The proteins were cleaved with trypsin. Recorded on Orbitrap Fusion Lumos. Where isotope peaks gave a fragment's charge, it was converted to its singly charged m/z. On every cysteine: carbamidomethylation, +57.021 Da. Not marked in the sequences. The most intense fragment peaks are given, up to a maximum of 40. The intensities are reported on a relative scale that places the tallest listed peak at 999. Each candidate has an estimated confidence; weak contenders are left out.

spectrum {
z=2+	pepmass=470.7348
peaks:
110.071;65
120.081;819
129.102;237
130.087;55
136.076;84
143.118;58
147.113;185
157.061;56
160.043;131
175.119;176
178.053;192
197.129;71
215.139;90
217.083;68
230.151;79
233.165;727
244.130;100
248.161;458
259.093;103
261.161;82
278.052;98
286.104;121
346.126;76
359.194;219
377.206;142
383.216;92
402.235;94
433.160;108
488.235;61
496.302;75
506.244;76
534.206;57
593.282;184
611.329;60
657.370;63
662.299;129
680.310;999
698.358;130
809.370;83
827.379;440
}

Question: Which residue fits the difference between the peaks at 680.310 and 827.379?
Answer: Measured gap 147.069 versus residue mass 147.068: a match to phenylalanine (F).

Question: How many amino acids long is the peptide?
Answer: 8 residues.

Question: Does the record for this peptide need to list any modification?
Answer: No modifications to list.

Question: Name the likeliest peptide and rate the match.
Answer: LFSSEETK (prob. 99%)

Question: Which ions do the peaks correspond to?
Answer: 147.113 y1, 248.161 y2, 377.206 y3, 506.244 y4, 593.282 y5, 680.310 y6, 827.379 y7, 261.161 b2, 129.102 y1-H2O, 130.087 y1-NH3, 230.151 y2-H2O, 359.194 y3-H2O, 488.235 y4-H2O, 662.299 y6-H2O, 809.370 y7-H2O, 233.165 a2, 217.083 int. SE, 259.093 int. EE, 346.126 int. SEE, 433.160 int. SSEE, 120.081 Imm-F

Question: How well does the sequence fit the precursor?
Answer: The calculated value is m/z 470.7347, and the resulting error is +0.1 ppm.